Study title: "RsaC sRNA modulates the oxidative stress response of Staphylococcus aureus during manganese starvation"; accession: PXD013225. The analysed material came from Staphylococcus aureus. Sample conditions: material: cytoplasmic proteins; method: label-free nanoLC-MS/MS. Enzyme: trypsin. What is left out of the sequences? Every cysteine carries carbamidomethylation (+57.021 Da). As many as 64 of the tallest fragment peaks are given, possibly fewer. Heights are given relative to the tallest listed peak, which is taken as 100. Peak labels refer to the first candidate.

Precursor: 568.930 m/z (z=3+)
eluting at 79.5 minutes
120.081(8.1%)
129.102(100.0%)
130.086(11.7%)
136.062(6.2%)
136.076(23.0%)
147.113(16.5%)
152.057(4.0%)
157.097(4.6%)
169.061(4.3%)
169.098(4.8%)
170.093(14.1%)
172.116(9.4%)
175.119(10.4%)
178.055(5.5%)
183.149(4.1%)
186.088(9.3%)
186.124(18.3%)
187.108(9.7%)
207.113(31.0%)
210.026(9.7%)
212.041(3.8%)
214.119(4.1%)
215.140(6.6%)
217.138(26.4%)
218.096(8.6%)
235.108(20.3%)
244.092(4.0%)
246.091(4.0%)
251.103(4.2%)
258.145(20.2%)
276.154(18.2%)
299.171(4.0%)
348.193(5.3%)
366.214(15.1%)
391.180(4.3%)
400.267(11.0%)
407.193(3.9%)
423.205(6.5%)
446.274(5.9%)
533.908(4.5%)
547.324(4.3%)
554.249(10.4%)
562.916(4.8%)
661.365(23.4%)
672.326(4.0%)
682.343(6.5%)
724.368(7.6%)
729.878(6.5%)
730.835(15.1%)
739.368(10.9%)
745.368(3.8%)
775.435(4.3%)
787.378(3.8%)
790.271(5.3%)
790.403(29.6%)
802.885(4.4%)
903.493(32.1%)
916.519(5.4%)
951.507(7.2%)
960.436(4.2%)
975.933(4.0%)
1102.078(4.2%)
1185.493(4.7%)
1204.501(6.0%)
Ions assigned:
  147.113 y1
  276.154 y2
  391.180 y3
  554.249 y4
  682.343 y5
  423.205 y6^2
  960.436 y7
  1204.501 y9
  730.835 y11^2
  787.378 y12^2
  745.368 b6
  129.102 y1-18
  130.086 y1-17
  258.145 y2-18
  217.138 a2
  407.193 internal-DYK
  136.076 imm(Y)
Putative peptide: MLKQDEDYKYDEK
How sure: firm
Calculated monoisotopic mass: 1703.7713 Da; Bonds covered: 10 of 12